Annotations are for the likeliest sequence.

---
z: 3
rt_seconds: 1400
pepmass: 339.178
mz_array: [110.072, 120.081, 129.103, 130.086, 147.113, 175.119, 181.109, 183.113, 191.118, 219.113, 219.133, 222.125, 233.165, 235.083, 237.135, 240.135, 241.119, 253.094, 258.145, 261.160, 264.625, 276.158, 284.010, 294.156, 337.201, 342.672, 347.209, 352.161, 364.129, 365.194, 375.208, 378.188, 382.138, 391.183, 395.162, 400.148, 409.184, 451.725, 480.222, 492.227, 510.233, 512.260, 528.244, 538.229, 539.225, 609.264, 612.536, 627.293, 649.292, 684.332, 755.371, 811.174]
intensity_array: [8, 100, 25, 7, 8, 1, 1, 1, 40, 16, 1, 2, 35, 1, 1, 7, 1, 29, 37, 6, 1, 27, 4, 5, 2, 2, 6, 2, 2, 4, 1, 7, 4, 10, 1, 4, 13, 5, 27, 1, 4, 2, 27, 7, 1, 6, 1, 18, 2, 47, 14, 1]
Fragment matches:
m/z 147.113: y(1)
m/z 276.158: y(2)
m/z 391.183: y(3)
m/z 528.244: y(4)
m/z 264.625: y(4) 2+
m/z 684.332: y(6)
m/z 342.672: y(6) 2+
m/z 755.371: y(7)
m/z 378.188: y(7) 2+
m/z 451.725: y(8) 2+
m/z 261.160: b(2)
m/z 129.103: y(1)-H2O
m/z 130.086: y(1)-NH3
m/z 258.145: y(2)-H2O
m/z 510.233: y(4)-H2O
m/z 233.165: a(2)
m/z 191.118: internal FA-CO
m/z 219.113: internal FA
m/z 237.135: internal VH
m/z 253.094: internal HD
m/z 294.156: internal GVH
m/z 352.161: internal VHD
m/z 364.129: internal HDE-H2O
m/z 365.194: internal AGVH
m/z 382.138: internal HDE
m/z 409.184: internal GVHD
m/z 110.072: immonium H
m/z 120.081: immonium F
Proposed peptides:
1. IFAGVHDEK [99%]
Modifications: none | Molecular formula: C46H70N12O14 | Calculated mass: 1014.5134 Da | Share of listed intensity explained: 83% | Bond coverage: 7 of 8 | Protein: Transducin-like enhancer protein 6 (TLE6, Q9H808) | Organism: Homo sapiens | Observed mass: 1014.512 Da | Residues the ladder does not order: G4-V5

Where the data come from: The specimen is from Homo sapiens. Proteins were digested with trypsin. Ions fragmented via HCD.